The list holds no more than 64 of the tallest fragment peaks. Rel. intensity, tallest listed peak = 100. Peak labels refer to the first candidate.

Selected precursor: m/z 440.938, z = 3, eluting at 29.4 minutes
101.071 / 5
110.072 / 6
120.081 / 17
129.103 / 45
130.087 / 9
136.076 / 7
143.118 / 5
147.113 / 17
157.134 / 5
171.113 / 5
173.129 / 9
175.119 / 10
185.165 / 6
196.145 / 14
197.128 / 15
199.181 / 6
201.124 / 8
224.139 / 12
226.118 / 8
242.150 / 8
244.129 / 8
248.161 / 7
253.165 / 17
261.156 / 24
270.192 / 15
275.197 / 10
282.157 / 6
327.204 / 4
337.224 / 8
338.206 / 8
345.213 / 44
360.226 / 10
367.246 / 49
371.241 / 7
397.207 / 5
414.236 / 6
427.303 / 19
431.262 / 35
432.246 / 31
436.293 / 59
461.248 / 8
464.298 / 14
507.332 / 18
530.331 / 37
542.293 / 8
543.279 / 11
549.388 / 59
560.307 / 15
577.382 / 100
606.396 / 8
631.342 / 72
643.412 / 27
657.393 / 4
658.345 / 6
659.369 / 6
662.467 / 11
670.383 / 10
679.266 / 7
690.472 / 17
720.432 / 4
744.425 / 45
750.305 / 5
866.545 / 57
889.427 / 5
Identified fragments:
101.071 → immonium Q
129.103 → y1-H2O
130.087 → y1-NH3
147.113 → y1
175.119 → b3-H2O++
224.139 → b4-NH3++
248.161 → y2
253.165 → b2-NH3
270.192 → b2
327.204 → y3-H2O
337.224 → b6-NH3++
345.213 → y3
367.246 → b3
414.236 → y4-H2O
432.246 → y4
464.298 → b4
542.293 → y5-H2O
543.279 → y5-NH3
549.388 → a5
560.307 → y5
577.382 → b5
631.342 → y6
662.467 → a6
690.472 → b6
744.425 → y7
Interpretation: IRPPIIAQSPTK (prob. 0.99)
Modified residues: none
Molecular formula: C60H105N17O16
Calculated mass: 1319.7925 Da
Matched intensity: 55%
Bonds covered: 10 of 11
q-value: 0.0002
Observed mass: 1319.792 Da
Order not shown by the fragments: I1-R2

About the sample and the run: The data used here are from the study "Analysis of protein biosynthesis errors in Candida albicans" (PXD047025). Organism(s): Candida albicans. Proteolysis was carried out with trypsin. The mass spectrometer was Q Exactive.